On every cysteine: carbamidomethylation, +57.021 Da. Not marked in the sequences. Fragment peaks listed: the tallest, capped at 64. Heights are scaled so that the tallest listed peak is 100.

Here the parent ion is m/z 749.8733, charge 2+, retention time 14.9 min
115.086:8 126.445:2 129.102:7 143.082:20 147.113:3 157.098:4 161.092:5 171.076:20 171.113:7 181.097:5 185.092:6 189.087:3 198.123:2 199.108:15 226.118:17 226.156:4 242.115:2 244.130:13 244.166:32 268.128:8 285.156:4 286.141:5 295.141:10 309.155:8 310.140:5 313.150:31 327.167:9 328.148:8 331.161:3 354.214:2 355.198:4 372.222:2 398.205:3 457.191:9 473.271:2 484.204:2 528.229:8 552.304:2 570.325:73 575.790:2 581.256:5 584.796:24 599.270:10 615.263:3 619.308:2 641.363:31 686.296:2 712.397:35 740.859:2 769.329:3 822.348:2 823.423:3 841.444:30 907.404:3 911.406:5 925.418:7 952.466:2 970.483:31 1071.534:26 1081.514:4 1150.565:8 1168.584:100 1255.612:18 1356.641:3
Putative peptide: AATSPTEEAAPTQPK (almost certain)
PTMs: none
Theoretical neutral mass: 1497.7311 Da
Cleavages seen: 13 of 14
Organism: Sordaria macrospora
Neutral mass: 1497.732 Da
Annotated peaks:
- y11, 1168.58
- y5, 570.33
- y7, 712.40
- y2, 244.17
- b4-H2O, 313.15
- y6, 641.36
- y9, 970.48
- y8, 841.44
- y10, 1071.53
- y11 2+, 584.80
- int TS-H2O, 171.08
- b2, 143.08
- y12, 1255.61
- b3-H2O, 226.12
- int PT, 199.11
- b3, 244.13
- int PTEEAA, 599.27
- int PTQ, 327.17
- int PTEE, 457.19
- a2, 115.09
- int TSP-H2O, 268.13
- int PTE, 328.15
- y11-H2O, 1150.57
- int PTQ-H2O, 309.16
- int PTEEA, 528.23
- int PT-CO, 171.11
- y1-H2O, 129.10
- int SP, 185.09
- b10-H2O, 911.41
- int PT-H2O, 181.10
- int TS-CO, 161.09
- int TSP, 286.14
- int PTE-H2O, 310.14
- y2-H2O, 226.16
- y3-NH3, 355.20
- int SP-CO, 157.10
- b8-H2O, 769.33
- int APTQ, 398.21
- b4, 331.16
- y8-H2O, 823.42
- y1, 147.11
- int TS, 189.09
- y3-H2O, 354.21
- y9-H2O, 952.47
- y12-H2O 2+, 619.31
- y11-H2O 2+, 575.79
- y4, 473.27
- y3, 372.22

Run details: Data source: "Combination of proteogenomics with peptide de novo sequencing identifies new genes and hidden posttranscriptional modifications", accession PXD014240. Sample origin: Sordaria macrospora. Experimental condition: strain: R19027 (wild type); genotype: wild type; genome: PRJNA391581; material: mycelium; time: 7 days; medium: BMM liquid medium; method: trypsin digestion, pH 8. Protein digestion was performed with trypsin.